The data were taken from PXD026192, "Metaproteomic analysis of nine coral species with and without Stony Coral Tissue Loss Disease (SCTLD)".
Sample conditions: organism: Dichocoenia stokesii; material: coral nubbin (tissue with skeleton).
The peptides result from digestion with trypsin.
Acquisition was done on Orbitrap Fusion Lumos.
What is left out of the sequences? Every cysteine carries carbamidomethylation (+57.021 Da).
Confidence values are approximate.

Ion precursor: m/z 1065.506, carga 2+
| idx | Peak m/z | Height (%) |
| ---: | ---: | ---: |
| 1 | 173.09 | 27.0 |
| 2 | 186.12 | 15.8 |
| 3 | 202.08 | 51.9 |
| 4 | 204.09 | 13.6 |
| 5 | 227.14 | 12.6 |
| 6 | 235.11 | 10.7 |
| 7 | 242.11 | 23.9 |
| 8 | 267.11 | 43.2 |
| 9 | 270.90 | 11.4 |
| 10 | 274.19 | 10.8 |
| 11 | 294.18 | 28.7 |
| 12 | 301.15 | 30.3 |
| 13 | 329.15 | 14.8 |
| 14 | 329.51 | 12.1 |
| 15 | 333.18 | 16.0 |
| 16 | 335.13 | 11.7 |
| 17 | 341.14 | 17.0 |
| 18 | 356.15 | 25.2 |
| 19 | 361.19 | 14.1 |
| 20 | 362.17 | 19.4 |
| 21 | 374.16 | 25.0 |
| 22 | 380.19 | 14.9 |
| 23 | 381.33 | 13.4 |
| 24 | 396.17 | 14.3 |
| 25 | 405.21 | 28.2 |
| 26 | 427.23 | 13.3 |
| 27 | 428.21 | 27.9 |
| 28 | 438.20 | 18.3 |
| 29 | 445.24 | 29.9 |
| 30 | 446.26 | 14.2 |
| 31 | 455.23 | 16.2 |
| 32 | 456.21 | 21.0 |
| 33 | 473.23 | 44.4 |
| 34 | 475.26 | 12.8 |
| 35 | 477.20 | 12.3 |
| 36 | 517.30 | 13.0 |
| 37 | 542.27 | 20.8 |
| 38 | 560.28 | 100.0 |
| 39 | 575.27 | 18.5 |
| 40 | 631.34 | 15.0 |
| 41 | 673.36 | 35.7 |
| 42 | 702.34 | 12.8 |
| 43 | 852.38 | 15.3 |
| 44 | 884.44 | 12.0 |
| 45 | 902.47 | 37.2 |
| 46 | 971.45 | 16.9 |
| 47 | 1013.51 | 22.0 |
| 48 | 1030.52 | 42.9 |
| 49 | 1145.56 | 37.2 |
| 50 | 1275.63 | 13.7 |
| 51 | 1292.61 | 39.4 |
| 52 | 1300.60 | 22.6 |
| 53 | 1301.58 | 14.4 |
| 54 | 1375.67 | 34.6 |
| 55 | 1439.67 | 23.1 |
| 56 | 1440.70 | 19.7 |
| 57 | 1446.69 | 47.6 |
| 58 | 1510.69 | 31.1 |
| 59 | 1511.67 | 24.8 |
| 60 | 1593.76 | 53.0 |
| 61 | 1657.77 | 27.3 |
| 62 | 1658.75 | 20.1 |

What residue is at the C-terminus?
K (lysine).

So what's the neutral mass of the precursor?
It is 2128.997 Da, since (m/z − 1.00728) × 2 gives that value.

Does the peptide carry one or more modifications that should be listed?
Yes. To report: oxidation on M8.

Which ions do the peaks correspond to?
y2 +FK	294.18
y4 +HE	560.28
y5 +I	673.36
y7 +TQ	902.47
y8 +Q	1030.52
y9 +D	1145.56
y10 +F	1292.61
y11 +M(ox)	1439.67
y12 +A	1510.69
y13 +F	1657.77
b2 +AT	173.09
b4 +SN	374.16
b5 +V	473.23
y3-18	405.21
y4-18	542.27
y8-17	1013.51
y11-64	1375.67
y12-64	1446.69
y13-64	1593.76
b3-18	242.11
b4-18	356.15
b5-18	455.23
b5-17	456.21
a5	445.24
int. SN	202.08
int. HE	267.11
int. SNV	301.15
int. NVF	361.19
int. IHE	380.19

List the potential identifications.
ATSNVFAM(ox)FDQTQIHEFK
Confidence: 99%
Competing matches: none close

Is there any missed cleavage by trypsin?
Count: 0.

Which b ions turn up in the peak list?
b2, b4 and b5.

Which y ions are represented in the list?
y2, y4, y5, y7, y8, y9, y10, y11, y12 and y13.